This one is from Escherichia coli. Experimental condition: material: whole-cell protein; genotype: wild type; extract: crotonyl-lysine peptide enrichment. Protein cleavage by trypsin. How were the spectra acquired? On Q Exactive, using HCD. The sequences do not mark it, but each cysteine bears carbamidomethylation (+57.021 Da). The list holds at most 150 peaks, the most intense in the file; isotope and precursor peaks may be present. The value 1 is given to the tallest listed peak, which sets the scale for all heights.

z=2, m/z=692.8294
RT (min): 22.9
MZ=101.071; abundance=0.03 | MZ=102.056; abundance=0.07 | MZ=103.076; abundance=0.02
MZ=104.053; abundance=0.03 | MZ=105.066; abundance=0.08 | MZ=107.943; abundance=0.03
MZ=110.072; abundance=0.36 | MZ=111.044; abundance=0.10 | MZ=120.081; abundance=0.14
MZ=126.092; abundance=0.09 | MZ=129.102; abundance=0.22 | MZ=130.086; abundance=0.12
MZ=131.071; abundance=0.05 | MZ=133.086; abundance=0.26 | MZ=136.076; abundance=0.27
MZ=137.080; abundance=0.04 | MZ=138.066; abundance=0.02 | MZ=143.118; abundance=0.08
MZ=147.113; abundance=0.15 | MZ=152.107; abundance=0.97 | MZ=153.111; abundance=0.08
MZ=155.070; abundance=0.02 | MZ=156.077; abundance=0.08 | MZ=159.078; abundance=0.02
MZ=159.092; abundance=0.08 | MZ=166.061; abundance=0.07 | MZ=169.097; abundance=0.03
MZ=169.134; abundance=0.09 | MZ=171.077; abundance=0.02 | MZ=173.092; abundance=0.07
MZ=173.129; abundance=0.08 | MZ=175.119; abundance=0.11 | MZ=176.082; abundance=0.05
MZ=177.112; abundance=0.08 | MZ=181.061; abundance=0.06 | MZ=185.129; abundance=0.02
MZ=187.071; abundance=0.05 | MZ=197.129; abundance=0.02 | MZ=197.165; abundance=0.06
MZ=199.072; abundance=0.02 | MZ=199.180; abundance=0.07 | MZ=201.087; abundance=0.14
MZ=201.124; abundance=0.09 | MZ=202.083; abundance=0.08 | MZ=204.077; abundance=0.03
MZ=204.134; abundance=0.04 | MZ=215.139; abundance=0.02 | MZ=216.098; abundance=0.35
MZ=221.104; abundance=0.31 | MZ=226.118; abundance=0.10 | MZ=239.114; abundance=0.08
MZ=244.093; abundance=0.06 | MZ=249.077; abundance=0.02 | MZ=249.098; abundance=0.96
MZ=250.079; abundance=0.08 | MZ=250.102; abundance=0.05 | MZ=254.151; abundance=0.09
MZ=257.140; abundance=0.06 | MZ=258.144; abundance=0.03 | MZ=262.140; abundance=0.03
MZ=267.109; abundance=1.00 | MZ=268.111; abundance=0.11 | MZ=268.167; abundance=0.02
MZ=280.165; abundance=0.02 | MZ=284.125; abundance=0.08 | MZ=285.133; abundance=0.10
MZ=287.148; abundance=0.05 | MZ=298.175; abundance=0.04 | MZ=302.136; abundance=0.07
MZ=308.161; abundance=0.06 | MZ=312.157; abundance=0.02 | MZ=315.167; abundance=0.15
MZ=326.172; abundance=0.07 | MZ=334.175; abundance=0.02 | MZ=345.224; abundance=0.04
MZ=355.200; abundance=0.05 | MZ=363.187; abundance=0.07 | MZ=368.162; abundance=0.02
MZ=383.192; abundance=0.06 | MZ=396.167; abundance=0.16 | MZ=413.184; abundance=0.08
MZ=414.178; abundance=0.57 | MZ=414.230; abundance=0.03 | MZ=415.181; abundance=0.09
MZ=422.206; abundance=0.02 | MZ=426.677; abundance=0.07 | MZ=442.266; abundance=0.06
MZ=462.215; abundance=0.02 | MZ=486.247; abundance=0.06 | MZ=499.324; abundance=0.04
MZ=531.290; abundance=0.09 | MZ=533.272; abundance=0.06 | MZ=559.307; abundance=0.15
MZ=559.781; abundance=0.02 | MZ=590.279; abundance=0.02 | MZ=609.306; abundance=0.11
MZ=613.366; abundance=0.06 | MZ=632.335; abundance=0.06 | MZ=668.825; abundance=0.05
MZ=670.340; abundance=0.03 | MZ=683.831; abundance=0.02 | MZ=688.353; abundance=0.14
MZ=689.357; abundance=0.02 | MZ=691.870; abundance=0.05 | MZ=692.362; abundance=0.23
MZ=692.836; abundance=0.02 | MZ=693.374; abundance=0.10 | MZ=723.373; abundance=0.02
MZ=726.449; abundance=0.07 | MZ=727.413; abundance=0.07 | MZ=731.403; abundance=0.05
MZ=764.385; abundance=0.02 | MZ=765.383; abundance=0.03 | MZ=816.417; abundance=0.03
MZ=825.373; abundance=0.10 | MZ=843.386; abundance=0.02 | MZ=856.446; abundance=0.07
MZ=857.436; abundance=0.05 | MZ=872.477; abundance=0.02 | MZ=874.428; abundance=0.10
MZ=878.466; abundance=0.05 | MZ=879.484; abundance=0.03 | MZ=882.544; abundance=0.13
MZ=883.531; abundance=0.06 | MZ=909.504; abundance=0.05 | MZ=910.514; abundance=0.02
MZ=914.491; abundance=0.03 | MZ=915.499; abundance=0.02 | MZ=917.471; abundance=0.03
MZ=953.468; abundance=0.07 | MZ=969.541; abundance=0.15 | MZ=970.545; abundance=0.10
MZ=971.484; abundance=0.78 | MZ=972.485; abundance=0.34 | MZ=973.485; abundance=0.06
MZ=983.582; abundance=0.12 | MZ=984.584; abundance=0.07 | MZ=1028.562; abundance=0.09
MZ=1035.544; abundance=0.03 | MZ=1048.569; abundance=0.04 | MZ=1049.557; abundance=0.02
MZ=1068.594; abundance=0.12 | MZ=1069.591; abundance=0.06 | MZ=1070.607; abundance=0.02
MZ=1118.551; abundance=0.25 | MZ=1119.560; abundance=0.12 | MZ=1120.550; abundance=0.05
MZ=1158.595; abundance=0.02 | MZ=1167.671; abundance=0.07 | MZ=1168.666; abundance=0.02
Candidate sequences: {"EHFPWEK[Crotonyl]TDK": "99%"}
Modifications: crotonylation on K7
Molecular formula: C65H89N15O19
Mass error: -1.2 ppm
Cleavages seen: 8 of 9
Protein match: S-adenosylmethionine synthase (metK, P0A819)
Position in protein: 364-373
Taxon: Escherichia coli
Measured neutral mass: 1383.644 Da
Order taken from the database: E1-H2
What each peak is: 267.11 is b2, 249.10 is b2-18, 971.48 is y7, 414.18 is b3, 110.07 is immonium H, 972.49 is y7 isotope, 1118.55 is y8, 129.10 is y1-18, 396.17 is b3-18, 559.31 is y4, 147.11 is y1, 688.35 is y5, 120.08 is immonium F, 130.09 is y1-17, 1119.56 is y8 isotope, 609.31 is internal PWEK[Crotonyl], 268.11 is b2 isotope, 285.13 is internal HF, 874.43 is y6, 825.37 is internal PWEK[Crotonyl]TD, 415.18 is b3 isotope, 159.09 is immonium W, 413.18 is internal PWE, 239.11 is a2, 363.19 is y3, 953.47 is y7-18, 326.17 is internal EK[Crotonyl], 102.06 is a1, 486.25 is y7^2+, 973.49 is y7 2nd isotope, 257.14 is internal HF-28, 308.16 is internal EK[Crotonyl]-18, 250.10 is b2-18 isotope, 298.18 is internal K[Crotonyl]T, 670.34 is y5-18, 262.14 is y2, 258.14 is internal HF-28 isotope, 683.83 is precursor-18^2+, 280.17 is internal K[Crotonyl]T-18, 689.36 is y5 isotope, 692.84 is precursor^2+, 559.78 is y8^2+